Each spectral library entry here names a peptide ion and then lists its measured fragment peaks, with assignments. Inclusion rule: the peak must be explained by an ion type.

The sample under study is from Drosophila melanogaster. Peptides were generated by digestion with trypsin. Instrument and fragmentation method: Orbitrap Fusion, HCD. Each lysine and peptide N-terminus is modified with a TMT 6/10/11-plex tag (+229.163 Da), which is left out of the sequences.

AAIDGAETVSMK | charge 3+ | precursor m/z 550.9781
173.129 -- 0.10 (int. TV-CO)
201.087 -- 0.02 (int. AE)
201.124 -- 0.02 (int. TV)
230.171 -- 0.22 (cleaved tag)
273.213 -- 0.03 (a1)
301.208 -- 0.08 (b1)
344.250 -- 0.03 (a2)
372.245 -- 0.20 (b2)
376.276 -- 0.49 (y1)
457.334 -- 0.03 (a3)
485.329 -- 0.19 (b3)
507.317 -- 0.33 (y2)
576.339 -- 0.03 (y3-H2O)
594.349 -- 1.00 (y3)
600.356 -- 0.32 (b4)
657.378 -- 0.60 (b5)
693.418 -- 0.15 (y4)
700.421 -- 0.15 (a6)
710.405 -- 0.04 (b6-H2O)
728.416 -- 0.50 (b6)
794.466 -- 0.06 (y5)
829.464 -- 0.05 (a7)
857.459 -- 0.26 (b7)
940.496 -- 0.18 (b8-H2O)
958.507 -- 0.06 (b8)
Reliability: 99%

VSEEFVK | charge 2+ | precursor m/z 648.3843
217.082 -- 0.03 (int. SE)
230.170 -- 1.00 (cleaved tag)
301.244 -- 0.33 (a1)
329.239 -- 0.32 (b1)
346.124 -- 0.06 (int. SEE)
376.276 -- 0.51 (y1)
388.276 -- 0.03 (a2)
416.271 -- 0.13 (b2)
475.344 -- 0.21 (y2)
493.193 -- 0.03 (int. SEEF)
517.319 -- 0.09 (a3)
545.314 -- 0.21 (b3)
622.413 -- 0.24 (y3)
639.380 -- 0.07 (parent-H2O^2)
646.362 -- 0.13 (a4)
674.356 -- 0.43 (b4)
733.445 -- 0.03 (y4-H2O)
751.456 -- 0.16 (y4)
793.430 -- 0.12 (a5)
803.411 -- 0.03 (b5-H2O)
821.425 -- 0.40 (b5)
880.499 -- 0.09 (y5)
892.499 -- 0.05 (a6)
920.494 -- 0.21 (b6)
949.521 -- 0.02 (y6-H2O)
967.530 -- 0.43 (y6)
Reliability: 99%

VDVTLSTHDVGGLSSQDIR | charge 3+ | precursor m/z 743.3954
175.119 -- 0.25 (y1)
230.170 -- 0.21 (cleaved tag)
239.114 -- 0.06 (int. TH)
253.093 -- 0.27 (int. HD)
271.176 -- 0.06 (y2-NH3)
288.203 -- 1.00 (y2)
301.244 -- 0.06 (a1)
329.239 -- 0.09 (b1)
354.141 -- 0.11 (int. THD)
441.173 -- 0.08 (int. STHD)
444.266 -- 0.39 (b2)
541.806 -- 0.05 (b8^2)
543.334 -- 0.28 (b3)
599.320 -- 0.45 (b9^2)
626.372 -- 0.15 (b4-H2O)
644.382 -- 0.52 (b4)
705.353 -- 0.12 (y6)
705.875 -- 0.05 (b12^2)
729.471 -- 0.07 (a5)
739.456 -- 0.07 (b5-H2O)
757.466 -- 0.30 (b5)
818.438 -- 0.05 (y7)
826.488 -- 0.21 (b6-H2O)
844.498 -- 0.30 (b6)
875.459 -- 0.14 (y8)
917.551 -- 0.06 (a7)
927.536 -- 0.29 (b7-H2O)
932.480 -- 0.57 (y9)
945.546 -- 0.19 (b7)
1031.549 -- 0.36 (y10)
1146.575 -- 0.30 (y11)
Reliability: 99%

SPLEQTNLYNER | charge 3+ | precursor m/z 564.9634
136.076 -- 0.12 (imm(Y))
175.119 -- 0.27 (y1)
216.098 -- 0.10 (int. TN)
230.170 -- 0.23 (cleaved tag)
244.093 -- 0.04 (int. NE)
278.114 -- 0.05 (int. YN)
287.135 -- 0.05 (y2-NH3)
289.207 -- 0.09 (a1)
304.162 -- 0.07 (y2)
317.202 -- 0.74 (b1)
401.178 -- 0.12 (y3-NH3)
414.255 -- 0.08 (b2)
418.205 -- 0.27 (y3)
499.344 -- 0.31 (a3)
527.339 -- 1.00 (b3)
581.268 -- 0.61 (y4)
628.387 -- 0.16 (a4)
656.382 -- 0.70 (b4)
694.352 -- 0.31 (y5)
756.446 -- 0.05 (a5)
784.441 -- 0.17 (b5)
791.368 -- 0.09 (y6-NH3)
808.396 -- 0.29 (y6)
892.416 -- 0.05 (y7-NH3)
909.444 -- 0.20 (y7)
1020.477 -- 0.05 (y8-NH3)
1021.478 -- 0.06 (y8-NH3 M+1)
Reliability: 99%

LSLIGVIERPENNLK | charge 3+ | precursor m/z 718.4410
215.139 -- 0.11 (int. IE-CO)
230.170 -- 1.00 (cleaved tag)
243.134 -- 0.18 (int. IE)
244.093 -- 0.20 (int. EN)
315.259 -- 0.27 (a1)
343.254 -- 0.42 (b1)
376.276 -- 0.46 (y1)
430.286 -- 0.29 (b2)
489.360 -- 0.13 (y2)
515.375 -- 0.10 (a3)
543.370 -- 0.35 (b3)
550.325 -- 0.17 (y7^2)
603.403 -- 0.09 (y3)
605.890 -- 0.14 (b9^2)
656.455 -- 0.21 (b4)
712.768 -- 0.10 (parent-NH3^3)
713.476 -- 0.41 (b5)
749.433 -- 0.22 (y11^2)
805.975 -- 0.19 (y12^2)
812.545 -- 0.35 (b6)
862.518 -- 0.13 (y13^2)
906.034 -- 0.41 (y14^2)
925.629 -- 0.12 (b7)
943.542 -- 0.48 (y6)
Reliability: 99%

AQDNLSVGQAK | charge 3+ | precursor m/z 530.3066
159.113 -- 0.13 (int. SV-CO)
186.088 -- 0.12 (int. GQ)
187.108 -- 0.06 (int. SV)
230.171 -- 0.37 (cleaved tag)
301.208 -- 0.27 (b1)
376.277 -- 0.80 (y1)
429.267 -- 0.34 (b2)
447.314 -- 1.00 (y2)
527.269 -- 0.05 (b3-NH3)
544.295 -- 0.59 (b3)
558.348 -- 0.12 (y3-NH3)
575.374 -- 0.23 (y3)
615.370 -- 0.16 (y4-NH3)
630.344 -- 0.06 (a4)
632.396 -- 0.87 (y4)
658.339 -- 0.98 (b4)
731.465 -- 0.15 (y5)
743.429 -- 0.13 (a5)
771.424 -- 0.22 (b5)
818.498 -- 0.09 (y6)
830.462 -- 0.06 (a6)
840.446 -- 0.41 (b6-H2O)
858.457 -- 0.24 (b6)
Reliability: 99%